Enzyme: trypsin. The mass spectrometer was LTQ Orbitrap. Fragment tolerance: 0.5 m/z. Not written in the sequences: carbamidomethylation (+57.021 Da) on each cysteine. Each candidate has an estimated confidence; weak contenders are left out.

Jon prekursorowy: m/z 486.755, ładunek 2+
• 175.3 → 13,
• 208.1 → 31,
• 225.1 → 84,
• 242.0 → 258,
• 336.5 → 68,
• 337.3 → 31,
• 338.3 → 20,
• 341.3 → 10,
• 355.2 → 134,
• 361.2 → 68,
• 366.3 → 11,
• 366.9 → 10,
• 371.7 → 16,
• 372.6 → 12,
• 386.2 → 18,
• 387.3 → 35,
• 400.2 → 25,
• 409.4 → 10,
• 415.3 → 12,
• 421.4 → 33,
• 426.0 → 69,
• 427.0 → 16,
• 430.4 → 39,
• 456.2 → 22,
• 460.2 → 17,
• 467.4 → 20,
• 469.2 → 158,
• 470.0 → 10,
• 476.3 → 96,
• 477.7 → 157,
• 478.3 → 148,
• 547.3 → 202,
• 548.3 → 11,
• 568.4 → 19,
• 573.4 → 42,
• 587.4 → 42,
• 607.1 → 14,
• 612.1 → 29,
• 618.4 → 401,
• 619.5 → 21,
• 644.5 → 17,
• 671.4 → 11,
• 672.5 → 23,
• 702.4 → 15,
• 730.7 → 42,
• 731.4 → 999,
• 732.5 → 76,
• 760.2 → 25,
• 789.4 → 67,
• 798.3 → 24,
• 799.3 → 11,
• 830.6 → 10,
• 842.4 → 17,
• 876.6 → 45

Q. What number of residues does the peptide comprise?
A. The peptide has 9 residues.

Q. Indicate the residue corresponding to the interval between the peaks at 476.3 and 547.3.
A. Delta = 71.0; match: alanine (A) (residue mass 71.0).

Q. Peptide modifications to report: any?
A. No, none.

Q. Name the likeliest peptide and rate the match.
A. LQLAADGER, 0.99

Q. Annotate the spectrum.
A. 361.2 [y3], 476.3 [y4], 547.3 [y5], 618.4 [y6], 731.4 [y7], 430.4 [y8++], 242.0 [b2], 355.2 [b3], 612.1 [b6], 798.3 [b8], 225.1 [b2-NH3], 469.2 [a5], 477.7 [precursor-H2O++], 548.3 [y5 isotope], 619.5 [y6 isotope], 732.5 [y7 isotope], 799.3 [b8 isotope]

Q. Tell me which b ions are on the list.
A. b2, b3, b6 and b8.

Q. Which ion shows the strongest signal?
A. m/z 731.4 represents y7, namely the last 7 residues (LAADGER), charge 1+.

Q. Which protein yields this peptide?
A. Alpha-taxilin, putative, expressed (LOC_Os03g17930, Q84VE3), residues 320 to 328; it is shared, with other genes numbering 1.